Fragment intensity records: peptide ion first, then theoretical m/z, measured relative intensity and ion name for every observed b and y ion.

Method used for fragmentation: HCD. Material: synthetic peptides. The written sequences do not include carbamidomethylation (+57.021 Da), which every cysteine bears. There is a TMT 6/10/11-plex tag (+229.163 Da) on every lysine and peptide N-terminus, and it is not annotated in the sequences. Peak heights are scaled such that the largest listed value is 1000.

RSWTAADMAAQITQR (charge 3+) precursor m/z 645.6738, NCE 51
175.119 / 520 [y1]
193.639 / 130 [b1²⁺]
237.155 / 110 [b2²⁺]
303.178 / 110 [y2]
330.195 / 30 [b3²⁺]
358.706 / 110 [y6²⁺]
380.719 / 150 [b4²⁺]
386.271 / 100 [b1]
394.225 / 30 [y7²⁺]
404.225 / 180 [y3]
416.237 / 140 [b5²⁺]
451.756 / 110 [b6²⁺]
509.269 / 1000 [b7²⁺]
517.309 / 110 [y4]
574.790 / 70 [b8²⁺]
610.308 / 50 [b9²⁺]
645.368 / 60 [y5]
659.383 / 30 [b3]
716.405 / 150 [y6]
760.430 / 50 [b4]
787.442 / 70 [y7]
831.467 / 30 [b5]
902.505 / 20 [b6]
918.483 / 40 [y8]
1017.531 / 150 [b7]

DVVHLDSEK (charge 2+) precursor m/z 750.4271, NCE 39
345.197 / 910 [b1]
376.276 / 500 [y1]
444.266 / 990 [b2]
479.264 / 140 [y6²⁺]
543.334 / 1000 [b3]
592.350 / 760 [y3]
680.393 / 520 [b4]
707.377 / 420 [y4]
793.477 / 140 [b5]
820.461 / 500 [y5]
908.504 / 370 [b6]
957.520 / 600 [y6]
1056.589 / 260 [y7]
1155.657 / 120 [y8]

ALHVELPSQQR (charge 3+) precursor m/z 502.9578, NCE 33
175.119 / 50 [y1]
276.179 / 750 [b3²⁺]
301.207 / 50 [b1]
303.178 / 10 [y2]
308.164 / 180 [y5²⁺]
325.713 / 280 [b4²⁺]
364.706 / 20 [y6²⁺]
390.234 / 760 [b5²⁺]
414.291 / 420 [b2]
431.236 / 30 [y3]
446.776 / 120 [b6²⁺]
518.268 / 130 [y4]
551.350 / 620 [b3]
615.321 / 1000 [y5]
650.419 / 50 [b4]
728.405 / 250 [y6]
779.461 / 100 [b5]
857.448 / 340 [y7]
892.545 / 30 [b6]
956.516 / 80 [y8]

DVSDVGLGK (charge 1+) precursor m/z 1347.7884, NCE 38
345.197 / 380 [b1]
376.276 / 170 [y1]
433.297 / 340 [y2]
444.266 / 140 [b2]
531.298 / 100 [b3]
546.381 / 140 [y3]
603.403 / 340 [y4]
646.325 / 1000 [b4]
702.471 / 360 [y5]
745.393 / 180 [b5]
802.414 / 380 [b6]
817.498 / 70 [y6]
904.530 / 90 [y7]
915.498 / 100 [b7]
972.520 / 40 [b8]
1003.599 / 120 [y8]

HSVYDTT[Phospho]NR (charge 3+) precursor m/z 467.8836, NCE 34
175.119 / 210 [y1]
184.118 / 110 [b1²⁺]
227.634 / 300 [b2²⁺]
277.168 / 130 [b3²⁺]
289.162 / 210 [y2]
358.700 / 30 [b4²⁺]
367.229 / 480 [b1]
416.214 / 130 [b5²⁺]
454.261 / 1000 [b2]
553.330 / 520 [b3]
686.250 / 100 [y5]
849.314 / 90 [y6]

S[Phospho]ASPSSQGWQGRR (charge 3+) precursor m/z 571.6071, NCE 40
166.114 / 20 [y2²⁺]
175.119 / 1000 [y1]
194.624 / 60 [y3²⁺]
258.654 / 50 [y4²⁺]
331.220 / 20 [y2]
351.693 / 130 [y5²⁺]
380.204 / 160 [y6²⁺]
388.242 / 250 [y3]
397.169 / 180 [b1]
444.233 / 80 [y7²⁺]
468.206 / 20 [b2]
487.749 / 140 [y8²⁺]
516.300 / 100 [y4]
531.265 / 70 [y9²⁺]
555.238 / 240 [b3]
579.792 / 470 [y10²⁺]
623.308 / 210 [y11²⁺]
658.826 / 230 [y12²⁺]
759.401 / 100 [y6]
887.459 / 30 [y7]
974.492 / 20 [y8]
1011.435 / 30 [b8]
1158.576 / 20 [y10]

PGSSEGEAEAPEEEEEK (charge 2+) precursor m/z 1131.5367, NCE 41
327.223 / 50 [b1]
376.276 / 760 [y1]
384.244 / 400 [b2]
471.276 / 450 [b3]
505.318 / 380 [y2]
558.308 / 350 [b4]
634.361 / 200 [y3]
687.351 / 470 [b5]
744.373 / 400 [b6]
763.404 / 170 [y4]
873.415 / 1000 [b7]
892.446 / 140 [y5]
944.452 / 480 [b8]
1021.489 / 40 [y6]
1073.495 / 620 [b9]
1118.542 / 290 [y7]
1144.532 / 170 [b10]
1189.579 / 70 [y8]

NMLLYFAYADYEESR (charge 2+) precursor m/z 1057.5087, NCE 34
175.119 / 220 [y1]
262.151 / 500 [y2]
344.213 / 490 [b1]
391.194 / 180 [y3]
475.254 / 730 [b2]
520.236 / 60 [y4]
588.338 / 990 [b3]
683.299 / 1000 [y5]
701.422 / 870 [b4]
798.326 / 90 [y6]
864.485 / 470 [b5]
869.364 / 90 [y7]
1011.553 / 240 [b6]
1032.427 / 110 [y8]
1082.591 / 250 [b7]
1103.464 / 160 [y9]
1245.654 / 70 [b8]
1250.532 / 180 [y10]
1413.596 / 180 [y11]
1431.718 / 80 [b10]
1526.680 / 130 [y12]
1639.764 / 50 [y13]
1770.804 / 30 [y14]